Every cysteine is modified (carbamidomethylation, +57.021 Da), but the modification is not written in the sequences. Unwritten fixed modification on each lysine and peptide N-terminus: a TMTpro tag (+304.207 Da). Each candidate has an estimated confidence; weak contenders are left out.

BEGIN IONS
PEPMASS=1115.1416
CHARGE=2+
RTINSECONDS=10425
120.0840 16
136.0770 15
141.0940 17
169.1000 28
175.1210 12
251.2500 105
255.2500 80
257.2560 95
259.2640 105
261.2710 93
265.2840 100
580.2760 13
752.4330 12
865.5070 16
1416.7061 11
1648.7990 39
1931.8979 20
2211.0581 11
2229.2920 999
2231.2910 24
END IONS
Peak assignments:
- 175.1210: y1 +R
- 752.4330: b5
- 865.5070: b6 +L
- 2229.2920: precursor
First choice: TGAFALPILNALLETPQR [weak, 60%]; alternatively anything else [weak, 40%]

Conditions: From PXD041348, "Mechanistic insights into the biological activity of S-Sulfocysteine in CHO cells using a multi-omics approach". Sampled organism(s): Cricetulus griseus. The sample: run type: fraction series; strain: CHO-K1 GS; material: cells; extract: tryptic peptides, high pH reversed-phase fraction; fraction: fraction 4. The digesting enzyme was trypsin. The measurements were made on timsTOF Pro.